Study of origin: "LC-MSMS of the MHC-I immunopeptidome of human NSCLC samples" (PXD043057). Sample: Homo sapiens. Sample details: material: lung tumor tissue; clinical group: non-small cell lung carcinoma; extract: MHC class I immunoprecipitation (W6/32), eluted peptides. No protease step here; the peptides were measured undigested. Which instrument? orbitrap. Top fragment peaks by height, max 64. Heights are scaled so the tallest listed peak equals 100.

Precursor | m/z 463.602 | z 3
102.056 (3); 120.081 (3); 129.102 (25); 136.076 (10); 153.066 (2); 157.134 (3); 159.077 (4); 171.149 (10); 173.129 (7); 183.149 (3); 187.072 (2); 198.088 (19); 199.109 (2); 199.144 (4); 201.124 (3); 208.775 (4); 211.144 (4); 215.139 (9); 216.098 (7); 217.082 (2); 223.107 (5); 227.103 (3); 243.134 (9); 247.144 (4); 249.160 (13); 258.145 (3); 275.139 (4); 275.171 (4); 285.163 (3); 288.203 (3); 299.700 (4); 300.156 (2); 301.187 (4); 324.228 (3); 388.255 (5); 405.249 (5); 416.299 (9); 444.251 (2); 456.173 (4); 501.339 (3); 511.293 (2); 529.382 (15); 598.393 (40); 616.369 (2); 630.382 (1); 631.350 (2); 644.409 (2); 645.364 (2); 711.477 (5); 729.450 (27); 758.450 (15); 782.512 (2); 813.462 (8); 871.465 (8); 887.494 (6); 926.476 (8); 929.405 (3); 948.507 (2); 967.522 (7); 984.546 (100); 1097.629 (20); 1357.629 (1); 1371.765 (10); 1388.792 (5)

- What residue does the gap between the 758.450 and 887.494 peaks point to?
  The spacing of 129.044 matches glutamate (E), whose residue mass is 129.043.

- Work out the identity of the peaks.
  imm(E) 102.056, imm(Y) 136.076, b2-NH3 275.139, y2 288.203, b3 405.249, y3 416.299, y7 2+ 444.251, internal-PEND 456.173, y4 529.382, b5 631.350, y5 644.409, y6 758.450, y7 887.494, y8-NH3 967.522, y8 984.546, y9 1097.629, p 1388.792

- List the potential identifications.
  #1 KYLPENDLKRL (99%)

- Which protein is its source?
  Serine/threonine-protein phosphatase 6 catalytic subunit (PPP6C, O00743), residues 17 to 27.